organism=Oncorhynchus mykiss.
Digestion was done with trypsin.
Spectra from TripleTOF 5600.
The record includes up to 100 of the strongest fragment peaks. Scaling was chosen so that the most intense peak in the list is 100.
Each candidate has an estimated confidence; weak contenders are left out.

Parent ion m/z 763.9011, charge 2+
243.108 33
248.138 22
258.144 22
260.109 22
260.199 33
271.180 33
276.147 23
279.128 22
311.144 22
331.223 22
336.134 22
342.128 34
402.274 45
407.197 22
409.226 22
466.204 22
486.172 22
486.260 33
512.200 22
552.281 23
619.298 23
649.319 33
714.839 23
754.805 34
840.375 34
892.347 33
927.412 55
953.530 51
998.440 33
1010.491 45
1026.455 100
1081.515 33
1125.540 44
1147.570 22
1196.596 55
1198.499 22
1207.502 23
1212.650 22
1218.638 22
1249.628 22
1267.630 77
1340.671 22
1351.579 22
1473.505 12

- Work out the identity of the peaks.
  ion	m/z
y2	260.199
y4	402.274
y9	953.530
y11	1212.650
b3	258.144
b9	927.412
b10	1026.455
b11	1125.540
b12	1196.596
b13	1267.630
b13-18	1249.628
AGM internal	260.109

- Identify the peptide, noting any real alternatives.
  SVAGMQHSEVVAAIK (confidence 0.98)

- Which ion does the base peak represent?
  The peak at m/z 1026.455 is b10: the first 10 residues (SVAGMQHSEV), charge 1+.

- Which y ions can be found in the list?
  y2, y4, y9 and y11.

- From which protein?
  Na(+)/H(+) exchange regulatory cofactor NHE-RF (GSONMT00013217001, A0A060XG65), residues 208 to 222 (other genes whose proteins hold it: 1).